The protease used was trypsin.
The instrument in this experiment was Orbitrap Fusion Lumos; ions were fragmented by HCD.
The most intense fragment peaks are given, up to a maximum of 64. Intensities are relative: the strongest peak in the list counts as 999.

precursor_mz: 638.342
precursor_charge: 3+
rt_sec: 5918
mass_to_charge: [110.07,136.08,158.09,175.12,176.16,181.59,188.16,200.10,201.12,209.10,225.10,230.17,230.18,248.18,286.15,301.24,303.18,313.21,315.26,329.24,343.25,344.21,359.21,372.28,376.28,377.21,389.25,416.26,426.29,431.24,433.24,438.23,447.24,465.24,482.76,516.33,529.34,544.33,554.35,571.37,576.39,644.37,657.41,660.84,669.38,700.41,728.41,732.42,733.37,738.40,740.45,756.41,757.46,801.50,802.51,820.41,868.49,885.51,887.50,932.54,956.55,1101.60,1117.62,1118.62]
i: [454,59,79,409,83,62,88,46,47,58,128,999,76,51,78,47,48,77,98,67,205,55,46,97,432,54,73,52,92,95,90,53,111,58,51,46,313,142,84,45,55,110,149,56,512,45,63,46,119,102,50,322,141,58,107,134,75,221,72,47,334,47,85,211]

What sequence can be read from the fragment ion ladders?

The 3+ precursor ion, m/z 638.342, has neutral mass 1912.004 Da.

y ladder from the C-terminus, baseline water + proton = 19.018:
y1 175.12: +156.10 = R
y2 303.18: +128.06 = Q
y3 416.26: +113.08 = L/I
y4 529.34: +113.08 = L/I
y5 644.37: +115.03 = D
y6 757.46: +113.09 = L/I
y7 885.51: +128.05 = Q
y8 956.55: +71.04 = A
Going from the last y ion to the whole peptide (MH+): 956.46 = a stretch of undetermined residues

b ladder as read from the N-terminus, with a proton (1.007) as the base:
b1 377.21: +376.20 = M(+15.99) with the terminal +229.16
b? 733.37: +356.16 = a stretch of undetermined residues
b? 820.41: +87.04 = S

Across the two ladders, b 820.41 to the complement of y 956.55: 137.06 = H

Partial sequence: [+229.1629]-M[+15.9949][356.16 Da]SHAQLDLLQR. I and L are not distinguished.

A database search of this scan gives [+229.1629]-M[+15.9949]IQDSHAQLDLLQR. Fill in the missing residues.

IQD accounts for the 356.16 gap (calc. 356.170).
The whole peptide comes to 1912.004 Da, against 1912.004 measured.

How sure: very strong, 99%
Peak assignments: 230.17: whole tag, 669.38: b4-CH4SO, 110.07: Imm-H, 175.12: y1, 956.55: y8, 756.41: b5-CH4SO, 529.34: y4, 885.51: y7, 757.46: y6, 820.41: b5, 733.37: b4, 644.37: y5, 426.29: b2-CH4SO, 554.35: b3-CH4SO, 158.09: y1-NH3, 286.15: y2-NH3, 868.49: y7-NH3, 377.21: b1, 416.26: y3, 303.18: y2